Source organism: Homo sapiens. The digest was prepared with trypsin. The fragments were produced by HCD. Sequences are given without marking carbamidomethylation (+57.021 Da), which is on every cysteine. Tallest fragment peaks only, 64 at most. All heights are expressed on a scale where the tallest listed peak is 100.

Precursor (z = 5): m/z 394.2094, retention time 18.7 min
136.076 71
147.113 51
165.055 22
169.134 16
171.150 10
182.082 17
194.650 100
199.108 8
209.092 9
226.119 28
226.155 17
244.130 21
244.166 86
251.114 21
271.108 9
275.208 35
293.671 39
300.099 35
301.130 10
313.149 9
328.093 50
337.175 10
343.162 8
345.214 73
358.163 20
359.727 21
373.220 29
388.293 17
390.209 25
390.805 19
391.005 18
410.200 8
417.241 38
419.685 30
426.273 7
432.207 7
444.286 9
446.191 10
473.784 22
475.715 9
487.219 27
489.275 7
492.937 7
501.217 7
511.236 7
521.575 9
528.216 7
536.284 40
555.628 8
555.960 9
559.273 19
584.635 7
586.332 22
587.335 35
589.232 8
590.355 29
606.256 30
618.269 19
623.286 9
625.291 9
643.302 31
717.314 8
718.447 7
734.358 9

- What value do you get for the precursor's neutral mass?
  1966.011 Da, from (m/z − 1.00728) × 5.

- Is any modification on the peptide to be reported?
  The answer is no.

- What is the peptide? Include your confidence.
  KSSGMDKESALDKSDLKK [firm, 99%]

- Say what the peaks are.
  147.113 (y1) | 275.208 (y2) | 388.293 (y3) | 194.650 (y3++) | 590.355 (y5) | 718.447 (y6) | 359.727 (y6++) | 417.241 (y7++) | 473.784 (y8++) | 492.937 (y13+++) | 555.628 (y15+++) | 584.635 (y16+++) | 606.256 (b6) | 734.358 (b7) | 432.207 (b8++) | 475.715 (b9++) | 511.236 (b10++) | 625.291 (b12++) | 199.108 (b2-NH3) | 343.162 (b4-NH3) | 589.232 (b6-NH3) | 390.805 (parent-NH3^5) | 446.191 (DKSD internal) | 391.005 (parent-NH3^5 isotope) | 555.960 (y15+++ isotope)

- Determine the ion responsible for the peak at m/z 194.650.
  That's y3++ at m/z 194.650, in other words the last 3 residues (LKK), charge 2+.

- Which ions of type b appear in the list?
  b6, b7, b8, b9, b10 and b12.